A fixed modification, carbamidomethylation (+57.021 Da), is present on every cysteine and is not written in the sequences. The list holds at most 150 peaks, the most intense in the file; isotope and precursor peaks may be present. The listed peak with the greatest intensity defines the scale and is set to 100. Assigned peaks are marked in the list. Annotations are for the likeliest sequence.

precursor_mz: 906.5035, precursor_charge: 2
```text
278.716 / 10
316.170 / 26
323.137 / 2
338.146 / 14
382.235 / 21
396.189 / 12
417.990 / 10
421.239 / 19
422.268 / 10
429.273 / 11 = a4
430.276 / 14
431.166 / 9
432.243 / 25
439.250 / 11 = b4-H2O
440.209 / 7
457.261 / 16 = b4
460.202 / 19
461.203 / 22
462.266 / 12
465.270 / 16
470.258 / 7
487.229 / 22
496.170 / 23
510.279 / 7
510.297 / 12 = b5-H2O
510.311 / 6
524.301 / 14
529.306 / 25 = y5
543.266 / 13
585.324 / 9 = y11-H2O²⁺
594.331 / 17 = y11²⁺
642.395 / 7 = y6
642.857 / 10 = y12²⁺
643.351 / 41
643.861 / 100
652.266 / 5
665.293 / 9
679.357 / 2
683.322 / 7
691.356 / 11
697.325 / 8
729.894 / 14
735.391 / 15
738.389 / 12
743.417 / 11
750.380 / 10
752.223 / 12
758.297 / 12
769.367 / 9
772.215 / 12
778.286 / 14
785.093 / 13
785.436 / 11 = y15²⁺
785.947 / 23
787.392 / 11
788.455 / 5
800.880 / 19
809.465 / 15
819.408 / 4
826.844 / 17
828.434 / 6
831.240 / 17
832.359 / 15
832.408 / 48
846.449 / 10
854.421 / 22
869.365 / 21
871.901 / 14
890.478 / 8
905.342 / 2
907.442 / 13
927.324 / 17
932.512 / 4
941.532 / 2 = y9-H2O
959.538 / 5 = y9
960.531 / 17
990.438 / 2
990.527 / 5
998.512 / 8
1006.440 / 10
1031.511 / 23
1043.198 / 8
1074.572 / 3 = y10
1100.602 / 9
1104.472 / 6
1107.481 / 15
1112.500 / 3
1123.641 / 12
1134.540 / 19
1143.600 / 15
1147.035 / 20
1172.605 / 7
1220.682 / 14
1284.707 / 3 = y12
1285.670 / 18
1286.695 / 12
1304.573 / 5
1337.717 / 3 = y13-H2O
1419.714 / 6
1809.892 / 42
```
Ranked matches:
1. EIITAPLDGM[+15.9949]ILPGVTR [probable, 90%]
Molecular formula: C80H138N20O25S; Monoisotopic mass: 1810.9863 Da; Error: +3.4 ppm; Matched intensity: 11%; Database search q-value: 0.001; Organism: Schizosaccharomyces pombe; Precursor neutral mass: 1810.992 Da

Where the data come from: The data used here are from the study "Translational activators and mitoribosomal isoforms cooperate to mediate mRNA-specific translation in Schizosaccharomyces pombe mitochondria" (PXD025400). Organism(s): Schizosaccharomyces pombe 927. The sample: material: mitochondria; extract: anti-cMyc immunoprecipitate. The enzyme used for digestion was trypsin. Analysis was carried out on timsTOF Pro.